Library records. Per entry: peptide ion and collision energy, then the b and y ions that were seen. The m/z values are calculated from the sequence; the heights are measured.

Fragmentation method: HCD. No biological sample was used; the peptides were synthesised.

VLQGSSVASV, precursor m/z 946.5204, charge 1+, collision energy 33
205.118 -> 330 [y2]
213.160 -> 879 [b2]
276.155 -> 187 [y3]
341.218 -> 999 [b3]
398.240 -> 747 [b4]
485.272 -> 291 [b5]
572.304 -> 387 [b6]
671.372 -> 201 [b7]
734.368 -> 133 [y8]
742.409 -> 101 [b8]

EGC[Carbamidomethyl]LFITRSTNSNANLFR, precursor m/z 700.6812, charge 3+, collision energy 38
175.119 -> 538 [y1]
187.071 -> 47 [b2]
322.187 -> 119 [y2]
347.102 -> 395 [b3]
435.271 -> 92 [y3]
549.314 -> 137 [y4]
620.352 -> 140 [y5]
640.329 -> 115 [y11^2]
690.853 -> 401 [y12^2]
734.394 -> 137 [y6]
747.395 -> 746 [y13^2]
820.929 -> 999 [y14^2]
821.426 -> 987 [y7]
877.471 -> 384 [y15^2]
935.469 -> 205 [y8]
957.486 -> 70 [y16^2]
977.487 -> 32 [b8]
985.997 -> 75 [y17^2]
1036.517 -> 140 [y9]
1123.549 -> 256 [y10]

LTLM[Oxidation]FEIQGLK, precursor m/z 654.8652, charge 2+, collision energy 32
147.113 -> 152 [y1]
215.139 -> 338 [b2]
260.197 -> 38 [y2]
317.218 -> 245 [y3]
328.223 -> 44 [b3]
344.205 -> 4 [y6^2]
417.740 -> 5 [y7^2]
445.277 -> 194 [y4]
475.258 -> 59 [b4]
491.257 -> 155 [y8^2]
547.799 -> 140 [y9^2]
558.361 -> 246 [y5]
598.323 -> 24 [y10^2]
622.327 -> 18 [b5]
687.404 -> 306 [y6]
751.370 -> 24 [b6]
834.472 -> 999 [y7]
981.507 -> 501 [y8]
1049.534 -> 18 [b9]
1094.591 -> 209 [y9]
1162.618 -> 5 [b10]
1195.639 -> 66 [y10]

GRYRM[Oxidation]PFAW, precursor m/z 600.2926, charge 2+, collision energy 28
205.097 -> 999 [y1]
214.130 -> 126 [b2]
276.134 -> 428 [y2]
340.668 -> 59 [b5^2]
462.729 -> 133 [b7^2]
498.248 -> 353 [b8^2]
520.255 -> 299 [y4]
533.294 -> 160 [b4]
680.330 -> 79 [b5]
924.451 -> 110 [b7]
986.455 -> 156 [y7]

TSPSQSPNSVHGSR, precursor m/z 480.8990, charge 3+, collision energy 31
175.119 -> 83 [y1]
189.087 -> 527 [b2]
228.619 -> 307 [y4^2]
319.172 -> 344 [y3]
378.691 -> 103 [y7^2]
427.217 -> 660 [y8^2]
456.231 -> 759 [y4]
470.733 -> 578 [y9^2]
534.763 -> 266 [y10^2]
578.279 -> 829 [y11^2]
626.805 -> 999 [y12^2]
853.427 -> 653 [y8]
940.460 -> 322 [y9]

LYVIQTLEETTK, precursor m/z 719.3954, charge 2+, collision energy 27
147.113 -> 20 [y1]
248.160 -> 29 [y2]
277.155 -> 999 [b2]
349.208 -> 55 [y3]
376.223 -> 599 [b3]
475.245 -> 38 [y8^2]
478.251 -> 83 [y4]
489.307 -> 70 [b4]
531.787 -> 39 [y9^2]
581.322 -> 26 [y10^2]
607.293 -> 123 [y5]
617.366 -> 29 [b5]
662.853 -> 23 [y11^2]
718.413 -> 20 [b6]
720.377 -> 133 [y6]
821.425 -> 377 [y7]
831.497 -> 3 [b7]
949.484 -> 485 [y8]
960.540 -> 5 [b8]
1062.568 -> 542 [y9]
1089.583 -> 2 [b9]
1161.636 -> 396 [y10]
1190.630 -> 2 [b10]
1324.699 -> 35 [y11]

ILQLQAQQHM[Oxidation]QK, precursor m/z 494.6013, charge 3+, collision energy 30
147.113 -> 297 [y1]
227.175 -> 445 [b2]
275.171 -> 65 [y2]
355.234 -> 195 [b3]
422.207 -> 99 [y3]
443.714 -> 181 [y7^2]
507.743 -> 189 [y8^2]
559.266 -> 340 [y4]
564.285 -> 958 [y9^2]
628.314 -> 924 [y10^2]
684.856 -> 999 [y11^2]
687.324 -> 112 [y5]
815.383 -> 188 [y6]
886.420 -> 363 [y7]
1014.479 -> 238 [y8]
1127.563 -> 100 [y9]

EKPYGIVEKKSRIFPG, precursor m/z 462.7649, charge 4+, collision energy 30
173.092 -> 741 [y2]
258.145 -> 56 [b2]
320.160 -> 66 [y3]
387.564 -> 68 [y10^3]
402.740 -> 32 [y7^2]
425.259 -> 40 [y11^3]
444.266 -> 20 [y12^3]
466.787 -> 276 [y8^2]
498.621 -> 19 [y13^3]
530.972 -> 496 [y14^3]
531.309 -> 692 [y9^2]
559.323 -> 39 [b14^3]
573.670 -> 36 [y15^3]
575.282 -> 152 [b5]
580.843 -> 999 [y10^2]
589.346 -> 19 [y5]
637.385 -> 123 [y11^2]
665.896 -> 332 [y12^2]
676.378 -> 185 [y6]
688.366 -> 29 [b6]
747.427 -> 182 [y13^2]
787.435 -> 24 [b7]
804.473 -> 155 [y7]
932.568 -> 50 [y8]
1061.610 -> 23 [y9]
1160.679 -> 16 [y10]

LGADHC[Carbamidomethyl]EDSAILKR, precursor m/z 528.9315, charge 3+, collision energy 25
171.113 -> 107 [b2]
175.119 -> 67 [y1]
208.653 -> 19 [y3^2]
242.150 -> 24 [b3]
265.195 -> 98 [y4^2]
300.713 -> 60 [y5^2]
303.214 -> 114 [y2]
344.229 -> 340 [y6^2]
357.177 -> 74 [b4]
392.158 -> 24 [b7^2]
401.743 -> 56 [y7^2]
416.298 -> 371 [y3]
449.672 -> 116 [b8^2]
493.188 -> 109 [b9^2]
494.236 -> 34 [b5]
546.279 -> 115 [y9^2]
585.248 -> 32 [b11^2]
600.419 -> 120 [y5]
614.809 -> 265 [y10^2]
654.266 -> 10 [b6]
672.322 -> 164 [y11^2]
687.451 -> 91 [y6]
707.841 -> 274 [y12^2]
736.352 -> 999 [y13^2]
783.309 -> 36 [b7]
802.478 -> 45 [y7]
898.336 -> 183 [b8]
931.521 -> 22 [y8]
985.368 -> 49 [b9]
1056.405 -> 187 [b10]
1091.551 -> 10 [y9]
1169.489 -> 36 [b11]

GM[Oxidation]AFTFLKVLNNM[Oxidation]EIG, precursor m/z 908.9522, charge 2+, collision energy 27
189.123 -> 132 [y2]
205.064 -> 621 [b2]
276.101 -> 999 [b3]
318.166 -> 63 [y3]
423.170 -> 297 [b4]
465.201 -> 159 [y4]
524.217 -> 210 [b5]
579.244 -> 131 [y5]
619.834 -> 31 [b11^2]
671.286 -> 214 [b6]
676.855 -> 143 [b12^2]
693.287 -> 158 [y6]
750.373 -> 419 [b13^2]
784.370 -> 363 [b7]
806.371 -> 494 [y7]
814.894 -> 580 [b14^2]
871.436 -> 161 [b15^2]
880.442 -> 62 [y15^2]
905.440 -> 94 [y8]
912.465 -> 142 [b8]
1011.533 -> 537 [b9]
1033.535 -> 329 [y9]
1124.617 -> 747 [b10]
1146.619 -> 184 [y10]
1238.660 -> 280 [b11]
1293.687 -> 201 [y11]
1352.703 -> 108 [b12]
1394.735 -> 257 [y12]
1499.739 -> 76 [b13]
1541.803 -> 53 [y13]
1612.840 -> 49 [y14]
1628.781 -> 48 [b14]

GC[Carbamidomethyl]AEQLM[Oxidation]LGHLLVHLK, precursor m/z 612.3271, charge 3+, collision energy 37
147.113 -> 304 [y1]
218.059 -> 999 [b2]
260.197 -> 538 [y2]
289.096 -> 277 [b3]
397.256 -> 749 [y3]
418.139 -> 46 [b4]
430.279 -> 143 [y7^2]
458.790 -> 122 [y8^2]
496.324 -> 292 [y4]
515.332 -> 120 [y9^2]
588.850 -> 132 [y10^2]
609.408 -> 328 [y5]
645.392 -> 160 [y11^2]
709.421 -> 43 [y12^2]
722.492 -> 342 [y6]
773.942 -> 77 [y13^2]
809.461 -> 115 [y14^2]
859.551 -> 258 [y7]
916.573 -> 578 [y8]
1029.657 -> 375 [y9]
1176.692 -> 131 [y10]
1289.776 -> 65 [y11]